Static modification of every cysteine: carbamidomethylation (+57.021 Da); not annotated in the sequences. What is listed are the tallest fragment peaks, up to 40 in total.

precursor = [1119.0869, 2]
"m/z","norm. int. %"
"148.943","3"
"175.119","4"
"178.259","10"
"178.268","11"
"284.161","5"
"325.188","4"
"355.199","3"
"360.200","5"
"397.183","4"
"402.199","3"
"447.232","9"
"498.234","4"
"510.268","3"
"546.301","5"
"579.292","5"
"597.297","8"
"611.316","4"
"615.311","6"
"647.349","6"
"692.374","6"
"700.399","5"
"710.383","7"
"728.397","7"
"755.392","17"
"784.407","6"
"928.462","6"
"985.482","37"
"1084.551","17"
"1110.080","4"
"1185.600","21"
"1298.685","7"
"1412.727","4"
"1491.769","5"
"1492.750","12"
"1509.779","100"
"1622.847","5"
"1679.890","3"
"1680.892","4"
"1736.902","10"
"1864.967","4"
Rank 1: VTTAGAGGLPNLTVGGSHTVSGQR
Conf.: 0.99
Modifications: none
Calculated mass: 2236.1560 Da
Precursor mass error: +1.4 ppm
Share of listed intensity explained: 85%
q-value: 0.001
Protein match: Nodulation protein (Outer membrane efflux protein) (nodTch, Q2K4R6)
Residues: 88-111
Specificity: one end was not made by the enzyme
Residues the ladder does not order: V1-A4, G5-A6, G16-S17, G22-Q23
Identified fragments: y1 at 175.119, b3-H2O at 284.161, LPN internal at 325.188, b4-H2O at 355.199, y3 at 360.200, y4 at 447.232, y5 at 546.301, b8-H2O at 597.297, b8 at 615.311, y6 at 647.349, a9 at 700.399, b9-H2O at 710.383, b9 at 728.397, y15 2+ at 755.392, y7 at 784.407, y9 at 928.462, y10 at 985.482, y11 at 1084.551, p-H2O 2+ at 1110.080, y12 at 1185.600, y13 at 1298.685, y14 at 1412.727, y15-H2O at 1491.769, y15-NH3 at 1492.750, y15 at 1509.779, y17 at 1679.890, y17 M+1 at 1680.892, y18 at 1736.902, y20 at 1864.967

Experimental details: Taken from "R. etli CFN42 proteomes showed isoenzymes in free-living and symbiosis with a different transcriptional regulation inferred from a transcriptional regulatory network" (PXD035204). Source organism: Rhizobium etli CFN 42. Recorded for this sample: strain: CFN42; material: free-living cells; setting: free-living culture; time: 6 h growth; medium: minimal medium with ammonium chloride and succinate. The peptides result from digestion with trypsin. Recorded with HCD fragmentation (instrument: LTQ).